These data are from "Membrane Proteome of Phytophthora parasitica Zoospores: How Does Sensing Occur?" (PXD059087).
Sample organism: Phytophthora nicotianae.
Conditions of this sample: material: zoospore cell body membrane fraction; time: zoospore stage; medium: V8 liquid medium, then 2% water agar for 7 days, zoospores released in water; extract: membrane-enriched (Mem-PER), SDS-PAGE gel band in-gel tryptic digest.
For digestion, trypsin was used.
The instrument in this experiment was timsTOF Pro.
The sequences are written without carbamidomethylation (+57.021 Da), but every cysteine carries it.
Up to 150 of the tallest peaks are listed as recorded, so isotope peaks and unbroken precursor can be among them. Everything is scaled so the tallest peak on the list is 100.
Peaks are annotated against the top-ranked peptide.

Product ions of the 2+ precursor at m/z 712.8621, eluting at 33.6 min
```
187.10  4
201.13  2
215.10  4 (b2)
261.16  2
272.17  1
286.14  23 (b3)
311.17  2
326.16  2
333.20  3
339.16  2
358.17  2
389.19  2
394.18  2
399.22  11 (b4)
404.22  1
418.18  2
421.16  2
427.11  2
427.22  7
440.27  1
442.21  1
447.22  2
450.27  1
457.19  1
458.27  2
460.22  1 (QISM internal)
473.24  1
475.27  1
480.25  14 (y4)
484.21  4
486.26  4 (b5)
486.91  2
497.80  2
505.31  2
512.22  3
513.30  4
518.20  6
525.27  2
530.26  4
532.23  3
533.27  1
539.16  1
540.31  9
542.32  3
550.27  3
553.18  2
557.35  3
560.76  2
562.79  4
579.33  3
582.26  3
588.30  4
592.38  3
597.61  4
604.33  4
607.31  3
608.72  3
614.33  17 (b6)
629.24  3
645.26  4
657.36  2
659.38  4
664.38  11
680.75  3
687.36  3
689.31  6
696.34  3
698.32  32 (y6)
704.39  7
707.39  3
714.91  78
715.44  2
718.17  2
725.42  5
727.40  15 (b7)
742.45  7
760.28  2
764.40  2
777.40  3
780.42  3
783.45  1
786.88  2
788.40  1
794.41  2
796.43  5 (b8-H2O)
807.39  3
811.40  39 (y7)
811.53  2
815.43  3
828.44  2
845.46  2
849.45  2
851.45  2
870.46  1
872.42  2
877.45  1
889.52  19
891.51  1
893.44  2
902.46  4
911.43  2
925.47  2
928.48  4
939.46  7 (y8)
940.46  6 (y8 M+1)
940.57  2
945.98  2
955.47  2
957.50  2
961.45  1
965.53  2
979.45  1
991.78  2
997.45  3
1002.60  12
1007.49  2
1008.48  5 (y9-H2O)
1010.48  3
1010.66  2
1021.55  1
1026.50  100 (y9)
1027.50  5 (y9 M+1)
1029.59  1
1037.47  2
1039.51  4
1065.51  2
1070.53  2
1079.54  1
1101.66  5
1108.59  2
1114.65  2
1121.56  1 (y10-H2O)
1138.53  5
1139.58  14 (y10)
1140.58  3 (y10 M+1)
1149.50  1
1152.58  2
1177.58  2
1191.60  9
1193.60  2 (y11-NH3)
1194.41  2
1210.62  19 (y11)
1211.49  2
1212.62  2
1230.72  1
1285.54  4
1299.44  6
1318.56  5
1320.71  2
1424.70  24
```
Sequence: DVALSQISMFEGK
Assignment confidence: 0.99
Close rivals: none
Theoretical neutral mass: 1423.7017 Da
Error: +5.6 ppm
Bonds covered: 7 of 12
Order taken from the database: D1-V2, S8-M9, F10-K13